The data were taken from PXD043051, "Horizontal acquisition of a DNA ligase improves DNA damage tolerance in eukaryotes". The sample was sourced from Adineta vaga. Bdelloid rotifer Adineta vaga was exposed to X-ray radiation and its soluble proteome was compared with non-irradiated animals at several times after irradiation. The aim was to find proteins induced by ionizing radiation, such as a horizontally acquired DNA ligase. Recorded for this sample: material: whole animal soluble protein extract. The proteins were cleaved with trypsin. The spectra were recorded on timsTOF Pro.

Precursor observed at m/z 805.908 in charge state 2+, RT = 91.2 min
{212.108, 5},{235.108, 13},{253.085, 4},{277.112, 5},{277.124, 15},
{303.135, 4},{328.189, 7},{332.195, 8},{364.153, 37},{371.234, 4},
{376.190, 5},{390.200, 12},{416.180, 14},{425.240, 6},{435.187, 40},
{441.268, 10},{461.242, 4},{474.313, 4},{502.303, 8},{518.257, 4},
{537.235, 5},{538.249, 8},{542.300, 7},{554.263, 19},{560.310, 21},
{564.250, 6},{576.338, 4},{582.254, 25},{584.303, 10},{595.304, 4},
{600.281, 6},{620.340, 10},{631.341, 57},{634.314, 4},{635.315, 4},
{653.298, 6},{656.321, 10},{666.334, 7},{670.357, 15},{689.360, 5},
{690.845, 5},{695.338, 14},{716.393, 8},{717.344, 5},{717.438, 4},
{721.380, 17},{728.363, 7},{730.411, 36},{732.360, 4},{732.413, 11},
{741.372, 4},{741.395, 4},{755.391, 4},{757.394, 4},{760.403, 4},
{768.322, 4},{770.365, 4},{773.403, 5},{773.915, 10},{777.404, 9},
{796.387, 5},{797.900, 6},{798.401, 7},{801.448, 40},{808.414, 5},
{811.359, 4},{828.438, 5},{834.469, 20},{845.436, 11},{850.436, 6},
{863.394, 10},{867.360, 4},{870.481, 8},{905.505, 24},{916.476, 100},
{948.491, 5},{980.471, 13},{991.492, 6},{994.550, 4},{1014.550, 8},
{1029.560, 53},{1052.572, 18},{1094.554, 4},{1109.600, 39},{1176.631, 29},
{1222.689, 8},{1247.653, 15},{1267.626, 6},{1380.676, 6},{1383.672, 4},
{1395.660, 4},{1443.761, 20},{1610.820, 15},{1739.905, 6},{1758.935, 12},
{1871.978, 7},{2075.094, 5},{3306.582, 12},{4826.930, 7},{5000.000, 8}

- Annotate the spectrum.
  332.20 -> y(3)+ +NAK, 560.31 -> y(5)+ +DL, 631.34 -> y(6)+ +A, 730.41 -> y(7)+ +V, 801.45 -> y(8)+ +A, 916.48 -> y(9)+ +D, 1029.56 -> y(10)+ +I, 1176.63 -> y(11)+ +F, 1247.65 -> y(12)+ +A, 235.11 -> b(2)+ +SF, 364.15 -> b(3)+ +E, 435.19 -> b(4)+ +A, 582.25 -> b(5)+ +F, 695.34 -> b(6)+ +I, 980.47 -> b(9)+ +DAV, 542.30 -> y(5)-H2O+, 564.25 -> b(5)-H2O+, 863.39 -> b(8)-H2O+, 554.26 -> a(5)+, 376.19 -> int FID, 461.24 -> int EAFI

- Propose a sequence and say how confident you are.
  SFEAFIDAVADLNAK
P(correct): 99%

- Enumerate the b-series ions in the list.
  b2, b3, b4, b5, b6 and b9.

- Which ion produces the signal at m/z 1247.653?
  The annotation at m/z 1247.653 is y(12)+, which stands for the last 12 residues (AFIDAVADLNAK), charge 1+.

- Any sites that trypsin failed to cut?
  The peptide contains none.